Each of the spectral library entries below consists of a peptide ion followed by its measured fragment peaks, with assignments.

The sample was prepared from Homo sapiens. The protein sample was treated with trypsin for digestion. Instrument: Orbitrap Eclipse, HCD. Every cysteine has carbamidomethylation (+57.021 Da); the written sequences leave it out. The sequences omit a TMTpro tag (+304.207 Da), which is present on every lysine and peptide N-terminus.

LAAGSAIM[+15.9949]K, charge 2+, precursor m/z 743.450
181.609 20
230.169 17
233.179 9
276.215 5
305.213 23 tag ion
321.208 5
376.286 4
388.287 6
390.302 16 a1
418.297 32 b1
451.318 26 y1
489.334 17 b2
525.297 8
534.355 16 y2-64
560.371 8 b3
568.338 4
596.334 22
617.391 5 b4
647.438 7 y3-64
704.423 9 b5
711.449 100 precursor-64^2+
715.408 7
757.450 6 b6-18
775.461 16 b6
860.549 12 a7
862.528 10 y6-64
888.543 15 b7
926.526 6 y6
933.565 9 y7-64
971.580 5 b8-64
1004.602 9 y8-64
1068.599 5 y8
1192.728 4
1260.755 17
1261.755 22
1264.766 12
1266.774 21
1324.758 6
1325.751 6
1330.777 9
Posterior probability: 99%

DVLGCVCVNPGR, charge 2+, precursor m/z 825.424
175.118 17 y1
181.611 23
230.169 13
305.213 7 tag ion
312.165 23 y3-17
329.192 27 y3
420.240 47 b1
426.208 10 y4-17
443.234 6 y4
451.317 6
491.313 7 a2
519.308 22 b2
542.302 6 y5
632.392 17 b3
689.412 10 b4
702.332 7 y6
779.917 10
801.399 6 y7
849.443 14 b5
948.510 14 b6
961.429 7 y8
1018.451 33 y9
1108.539 11 b7
1131.534 27 y10
1207.606 8 b8
1230.603 76 y11
1321.650 12 b9
1328.601 6
1345.628 10
1420.675 14
1471.675 6
1475.689 6
1476.697 7
1477.695 15
1488.703 27
1489.701 40
1492.711 39
1493.715 50
1494.719 100
1522.710 7
Posterior probability: 99%

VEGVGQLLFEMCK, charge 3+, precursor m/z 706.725
120.080 28 imm F
136.075 10
181.610 29
186.087 27 internal-GQ
226.118 11
230.170 10
233.128 31
249.123 10 internal-FE-28
261.123 16
277.118 16 internal-FE
305.214 20 tag ion
345.211 22
373.722 17
404.283 31 b1
419.257 10
437.751 12
451.320 57 y1
494.293 25
532.341 19
533.325 16 b2
538.352 21
564.313 31
590.347 57 b3
611.350 53 y2
645.425 12
661.419 10 a4
689.415 63 b4
701.415 13
702.446 36
742.390 31 y3
746.436 23 b5
798.468 31
801.515 36
871.433 17 y4
874.494 100 b6
914.598 20
987.578 34 b7
1018.500 17 y5
1032.565 28
1103.601 10
Posterior probability: 99%